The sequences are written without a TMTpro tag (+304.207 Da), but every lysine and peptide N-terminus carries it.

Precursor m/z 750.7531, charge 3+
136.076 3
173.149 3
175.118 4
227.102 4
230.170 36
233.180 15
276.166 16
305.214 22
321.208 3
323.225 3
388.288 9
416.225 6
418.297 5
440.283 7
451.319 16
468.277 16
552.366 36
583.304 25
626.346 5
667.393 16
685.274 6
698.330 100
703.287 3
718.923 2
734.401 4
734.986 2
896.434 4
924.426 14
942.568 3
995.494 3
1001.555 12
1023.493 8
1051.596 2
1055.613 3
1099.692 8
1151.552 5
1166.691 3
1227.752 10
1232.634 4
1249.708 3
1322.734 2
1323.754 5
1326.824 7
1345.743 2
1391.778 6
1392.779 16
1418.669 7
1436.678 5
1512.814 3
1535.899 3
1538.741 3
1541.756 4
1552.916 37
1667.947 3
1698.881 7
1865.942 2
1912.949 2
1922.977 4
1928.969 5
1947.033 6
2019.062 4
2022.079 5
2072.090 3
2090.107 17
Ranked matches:
1) YDDPEVQKDTK: 99%
Modified residues: only the fixed ones
Formula: C81[13C]21H163N17[15N]6O32
Calculated monoisotopic mass: 2249.2361 Da
Mass error: +0.6 ppm
Intensity explained: 60%
Protein: Stress-70 protein, mitochondrial (Hspa9, P38647)
Protein positions: 128-138
Measured neutral mass: 2249.237 Da
Fragment matches:
y1 451.319
y2 552.366
y3 667.393
y4 1099.692
y5 1227.752
y6 1326.824
y8 1552.916
y9 1667.947
b1 468.277
b2 583.304
b3 698.330
b5 924.426
b6 1023.493
b7 1151.552
b9 1698.881
y8-NH3 1535.899
a1 440.283
a5 896.434
a6 995.494
internal PE 227.102
internal PEVQKD 1001.555
Imm-Y 136.076
cleaved tag 305.214

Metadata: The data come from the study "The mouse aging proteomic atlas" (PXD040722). The sample was prepared from Mus musculus. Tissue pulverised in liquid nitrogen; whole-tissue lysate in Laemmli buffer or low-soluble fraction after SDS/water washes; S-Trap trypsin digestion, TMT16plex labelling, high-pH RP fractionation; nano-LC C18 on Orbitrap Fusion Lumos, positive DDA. Experimental condition: strain: C57BL/6J; genotype: wild type; mixed in run: ages 6, 15, 24 and 30 months. Proteolysis: trypsin. The peptides were measured on Orbitrap Fusion Lumos.